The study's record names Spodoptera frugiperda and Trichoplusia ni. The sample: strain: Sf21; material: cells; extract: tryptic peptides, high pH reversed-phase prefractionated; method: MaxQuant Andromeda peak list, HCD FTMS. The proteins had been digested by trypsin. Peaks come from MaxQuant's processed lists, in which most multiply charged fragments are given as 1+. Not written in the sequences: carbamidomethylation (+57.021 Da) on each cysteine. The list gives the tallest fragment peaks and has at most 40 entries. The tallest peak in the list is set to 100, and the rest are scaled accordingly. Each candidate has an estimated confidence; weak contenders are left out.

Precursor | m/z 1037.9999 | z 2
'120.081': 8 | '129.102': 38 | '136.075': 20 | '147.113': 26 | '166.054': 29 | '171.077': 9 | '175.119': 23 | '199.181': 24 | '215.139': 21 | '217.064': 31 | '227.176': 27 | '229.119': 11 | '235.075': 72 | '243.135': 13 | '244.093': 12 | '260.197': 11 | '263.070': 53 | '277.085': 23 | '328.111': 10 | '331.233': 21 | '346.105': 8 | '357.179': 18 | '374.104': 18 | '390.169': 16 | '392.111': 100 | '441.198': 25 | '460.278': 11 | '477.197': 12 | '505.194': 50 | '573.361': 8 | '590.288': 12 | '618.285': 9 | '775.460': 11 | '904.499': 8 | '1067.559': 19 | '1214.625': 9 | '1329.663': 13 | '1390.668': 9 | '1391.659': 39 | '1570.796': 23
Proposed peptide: N(+0.98)M(+15.99)ELLQDFYETTLEALK, 99%
Modifications: deamidation on N1 and oxidation on M2
Theoretical neutral mass: 2073.9816 Da
Explained intensity: 81%
Bond coverage: 14 of 16
Precursor neutral mass: 2073.985 Da
Fragment assignments: 392.111: b3, 235.075: a2, 263.070: b2, 505.194: b4, 129.102: y1-H2O, 227.176: internal LL, 147.113: y1, 441.198: b4-CH4SO, 199.181: internal LL-CO, 277.085: internal M(+15.99)E, 1570.796: y13, 331.233: y3, 215.139: internal TL, 136.075: imm(Y), 1067.559: y9, 374.104: b3-H2O, 357.179: internal LQD, 390.169: internal M(+15.99)EL, 243.135: internal EL, 1329.663: y11, 244.093: internal QD, 590.288: a5, 260.197: y2, 460.278: y4, 775.460: y7, 328.111: b3-CH4SO, 618.285: b5, 1214.625: y10, 573.361: y5, 120.081: imm(F), 904.499: y8